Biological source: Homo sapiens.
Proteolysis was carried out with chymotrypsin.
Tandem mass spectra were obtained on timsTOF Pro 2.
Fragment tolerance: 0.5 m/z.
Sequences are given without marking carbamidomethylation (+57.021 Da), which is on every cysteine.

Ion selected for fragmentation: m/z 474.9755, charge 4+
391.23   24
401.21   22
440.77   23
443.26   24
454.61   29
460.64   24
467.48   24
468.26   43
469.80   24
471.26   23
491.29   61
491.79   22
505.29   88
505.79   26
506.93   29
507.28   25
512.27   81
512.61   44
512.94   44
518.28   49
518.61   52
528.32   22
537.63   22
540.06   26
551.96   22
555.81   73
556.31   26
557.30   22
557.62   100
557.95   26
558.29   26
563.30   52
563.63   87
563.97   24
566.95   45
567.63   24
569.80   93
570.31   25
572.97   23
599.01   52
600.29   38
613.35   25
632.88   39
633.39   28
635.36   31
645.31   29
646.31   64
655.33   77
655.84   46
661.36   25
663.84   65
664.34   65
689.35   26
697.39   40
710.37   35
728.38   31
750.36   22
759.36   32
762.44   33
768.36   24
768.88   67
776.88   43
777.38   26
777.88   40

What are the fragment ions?
645.31 is y5, 759.36 is y6, 537.63 is y9^2+, 664.34 is y11^2+, 440.77 is b8^2+, 505.29 is b9^2+, 569.80 is b10^2+, 655.33 is b12^2+, 776.88 is b14^2+

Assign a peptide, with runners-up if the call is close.
TTRNPRPGEENGKDYY
Certainty: confident
Next best: none close

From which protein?
Guanylate kinase (GUK1, Q16774), residues 39 to 54.

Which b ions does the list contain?
b8, b9, b10, b12 and b14.

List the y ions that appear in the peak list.
y5, y6, y9 and y11.

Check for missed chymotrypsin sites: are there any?
After Y15; 1 in total.